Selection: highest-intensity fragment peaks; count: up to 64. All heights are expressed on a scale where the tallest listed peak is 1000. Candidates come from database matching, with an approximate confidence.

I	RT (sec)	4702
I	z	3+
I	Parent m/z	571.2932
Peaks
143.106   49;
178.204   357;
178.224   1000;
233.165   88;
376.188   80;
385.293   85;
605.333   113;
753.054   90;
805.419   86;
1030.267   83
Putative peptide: LFDLVDGFAESTK(gg)R (low)
What each peak is:
a2 233.165
b3 376.188
y4 605.333
y6 805.419

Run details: Sampled organism(s): Homo sapiens. Experimental condition: strain: HEK293T; material: cells; genotype: mysterin RING finger and RZ finger mutant (H4014N/H4509A) overexpression; extract: K-ε-GG ubiquitin remnant peptide enrichment. Cleavage enzyme: trypsin. The peptide ions were fragmented by HCD; the mass spectrometer was Orbitrap Fusion Lumos.